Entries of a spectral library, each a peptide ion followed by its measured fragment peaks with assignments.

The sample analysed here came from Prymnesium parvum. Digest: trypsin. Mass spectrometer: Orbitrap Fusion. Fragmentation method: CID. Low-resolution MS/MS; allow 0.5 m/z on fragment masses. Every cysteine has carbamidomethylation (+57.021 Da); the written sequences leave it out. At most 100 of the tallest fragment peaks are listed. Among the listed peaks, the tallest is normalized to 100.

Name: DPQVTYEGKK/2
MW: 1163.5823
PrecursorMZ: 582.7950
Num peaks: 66
226.1 2
276.1 2
289.2 1
325.1 1
332.2 3 y3
341.2 4 b3
368.3 1
391.2 1
405.2 1
412.2 2
440.3 7 b4
457.2 1
461.3 2
467.2 6
468.1 6
475.7 1
476.9 7 y8 2+
489.4 1
490.3 1
497.2 3
507.8 2
509.2 1
516.3 2
517.2 1
524.9 3
525.3 100 y9 2+
525.9 2
526.4 1
541.3 4 b5
549.2 1
550.3 2
550.8 2
555.2 1
559.6 1
560.9 2
562.3 2
564.1 2
564.6 6
565.3 3
571.1 2
572.3 2
573.2 4
573.7 24 prec-H2O 2+
574.3 8
574.7 2
624.4 5 y5
686.3 2
689.3 2
690.3 2
697.4 5
698.4 2
725.4 19 y6
815.4 1
819.3 1
824.5 11 y7
833.2 1
833.5 2
886.5 2
889.5 1
925.5 2
946.3 3
946.6 1
948.5 2
952.6 3 y8
1018.5 2
1036.6 1
ID confidence: high

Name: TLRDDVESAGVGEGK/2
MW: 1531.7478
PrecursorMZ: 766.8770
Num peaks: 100
323.2 10
329.0 8
345.2 31
372.4 13
390.4 24 y4
398.3 7
438.3 100
456.6 7
460.3 21
479.1 8
486.3 10 b4
543.8 10
546.0 12
546.4 20 y6
550.4 12
601.1 11
601.4 14 b5
617.4 12 y7
624.5 15
650.8 9
651.3 10
652.5 9
655.1 12
656.9 9
666.8 12
674.8 8
686.5 9
688.8 14
700.4 15 b6
702.7 9
704.4 41 y8
708.2 8
711.3 9
716.4 9 y14 2+
716.7 14
717.7 29
720.3 11
721.7 7
722.3 14
722.7 10
728.3 9
730.4 21
730.9 8
732.3 8
734.7 11
736.6 7
739.9 12
742.0 13
742.4 12
743.4 9
743.9 14
744.9 25
746.4 22
747.2 7
747.9 26
748.4 59
748.8 18
749.4 10
752.3 8
754.7 16
756.3 10
756.7 11
757.1 12
757.9 90 prec-H2O 2+
758.3 8
797.3 29
825.9 7
827.3 9
829.4 30 b7
833.4 22 y9
833.8 11
836.4 9
854.3 9
858.9 7
868.3 9
909.5 34
931.7 7
932.2 12
932.8 13
976.2 7
987.3 15
1044.7 29 b10
1047.6 18 y11
1065.5 13
1068.3 7
1074.7 17
1078.4 8
1095.3 7
1099.6 11
1114.6 9
1115.5 35
1127.6 8
1132.4 9
1143.6 68 b11
1144.0 7
1329.6 30 b13
1330.4 10 b13 isotope
1345.7 9
1386.7 9 b14
1408.0 9
ID confidence: high

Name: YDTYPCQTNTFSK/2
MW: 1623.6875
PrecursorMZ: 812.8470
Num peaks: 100
233.9 2
237.2 2
279.2 3 b2
327.0 2
362.2 16 b3-H2O
375.2 1
380.1 14 b3
381.2 4 y3
386.2 2
397.3 2
404.2 3
453.1 1
458.3 2
464.1 2
471.3 1
480.1 1
482.2 4 y4
496.2 2
497.2 14
498.2 2
498.5 2
499.3 2
515.2 13 a4
525.2 19 b4-H2O
526.3 7 b4-H2O isotope
541.6 16 y9 2+
542.3 3
543.3 10 b4
552.4 2
554.4 2
580.1 6
581.3 2
591.8 6
592.3 3
596.3 2 y5
597.3 2
597.7 1
605.1 2
622.4 1
623.4 6
627.4 2
639.6 1
640.2 2
648.3 7
662.3 3
673.7 3
674.2 3
690.3 2
695.3 5
695.7 2
696.2 2
697.3 5 y6
698.0 2
704.1 2
704.7 2
722.4 2
727.0 2
731.8 2
738.4 2
739.9 2
740.2 3
746.4 2
749.4 7
758.8 1
766.9 2
777.6 1
778.1 2
781.2 2
786.4 2
790.6 2
795.3 8
795.8 5
796.4 3
801.0 2
803.3 1
803.8 14 prec-H2O 2+
804.5 28
833.4 1
928.4 4 b7
930.4 8
931.4 2
985.5 1
986.0 1
1029.4 1
1045.4 6
1064.5 1
1065.6 2 y9-NH3
1081.7 2
1082.5 100 y9
1083.5 52 y9 isotope
1084.4 4
1097.0 1
1167.6 1
1221.5 6
1244.4 3 b10
1245.5 8 y10
1246.4 2 y10 isotope
1347.5 3
1407.6 2
1478.5 3 b12
ID confidence: high

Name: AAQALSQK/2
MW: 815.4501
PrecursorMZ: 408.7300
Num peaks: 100
129.1 14 y1-H2O
130.1 4
131.1 4
141.1 3
143.1 32 b2
147.1 12 y1
157.1 5
161.1 14
175.2 4
183.1 4
185.1 4
187.2 3
189.2 32
190.1 3
199.1 3
200.1 9
225.1 4
228.1 5
242.1 21
243.2 6
257.1 3
258.0 3
261.1 3
262.1 4
271.1 30 b3
272.2 12
275.3 9 y2
280.2 3
285.1 4
299.3 3
314.2 15 a4
314.7 8
315.6 3
319.5 3
321.2 4
327.1 3
328.7 20
329.2 8
331.3 3
336.7 6
337.7 89 y6 2+
338.1 6
342.2 27 b4
343.2 14
344.2 8
345.2 3
351.6 12
352.2 3
356.2 3
362.2 69 y3
373.2 16 y7 2+
378.0 3
382.1 3
383.1 3
385.2 8
386.1 3
390.1 7
390.7 8
391.2 12
391.7 6
399.2 70
399.7 100 prec-H2O 2+
400.2 60
400.9 3
402.4 8
402.9 13
427.3 6
437.2 3 b5-H2O
438.2 4 b5-NH3
455.3 47 b5
473.2 6
475.3 38 y4
491.2 5
491.7 6
528.7 5
529.3 4 y5-NH3
542.3 9 b6
545.3 4
546.4 87 y5
548.3 5
570.3 3
571.4 3
573.3 3
574.3 41
575.2 14
608.2 5
608.5 4
617.4 18
627.4 49
628.4 36
631.3 5
632.3 5
642.4 4
657.5 8
670.2 3
670.6 5
674.4 68 y6
679.2 3
702.4 4
745.6 3
ID confidence: high